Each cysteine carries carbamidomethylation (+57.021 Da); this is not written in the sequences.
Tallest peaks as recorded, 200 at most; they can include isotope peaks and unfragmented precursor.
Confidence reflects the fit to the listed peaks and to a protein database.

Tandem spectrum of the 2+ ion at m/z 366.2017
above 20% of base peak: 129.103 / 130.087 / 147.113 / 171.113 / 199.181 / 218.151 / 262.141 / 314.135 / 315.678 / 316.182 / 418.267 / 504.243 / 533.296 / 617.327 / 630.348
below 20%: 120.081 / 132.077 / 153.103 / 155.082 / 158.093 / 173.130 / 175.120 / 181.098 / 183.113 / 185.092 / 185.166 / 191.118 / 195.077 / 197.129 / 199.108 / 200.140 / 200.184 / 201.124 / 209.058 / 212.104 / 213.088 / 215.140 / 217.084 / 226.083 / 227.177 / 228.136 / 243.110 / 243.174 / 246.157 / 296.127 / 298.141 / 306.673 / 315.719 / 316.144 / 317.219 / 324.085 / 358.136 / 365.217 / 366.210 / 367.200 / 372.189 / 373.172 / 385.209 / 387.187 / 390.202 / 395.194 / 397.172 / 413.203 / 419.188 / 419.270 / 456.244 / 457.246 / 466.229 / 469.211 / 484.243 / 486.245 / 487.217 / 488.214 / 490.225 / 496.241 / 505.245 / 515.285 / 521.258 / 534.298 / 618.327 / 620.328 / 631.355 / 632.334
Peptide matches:
1. TPDTVAK (high)
Modifications: none; Chemical formula: C31H54N8O12; Precursor error: +3.7 ppm; Explained intensity: 59%; Cleavages seen: 6 of 6; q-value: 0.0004; Observed mass: 730.389 Da
Interpreted peaks: y1 at 147.11; y2 at 218.15; y3 at 317.22; y4 at 418.27; y5 at 533.30; y6 at 630.35; y6++ at 315.68; b2 at 199.11; b3 at 314.14; y1-H2O at 129.10; y1-NH3 at 130.09; y2-H2O at 200.14; y2-NH3 at 201.12; y5-H2O at 515.29; y6-H2O++ at 306.67; b2-H2O at 181.10; b3-H2O at 296.13; b4-H2O at 397.17; b5-H2O at 496.24; a2 at 171.11; int PD-CO at 185.09; int PD at 213.09; int DT at 217.08; int DTVA at 387.19; int PDTV at 413.20; int PDTVA at 484.24; y6++ 13C at 316.18; y4 13C at 419.27; y5 13C at 534.30; y6 13C at 631.36

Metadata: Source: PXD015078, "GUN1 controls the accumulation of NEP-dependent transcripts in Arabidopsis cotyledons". The biological source of the sample is Arabidopsis thaliana. Sample details: strain: Col-0; genotype: wild type; material: seedlings (cotyledons); treatment: none (no lincomycin); time: 6 days after sowing; extract: soluble protein fraction. Digestion protease: trypsin. MS used: Q Exactive.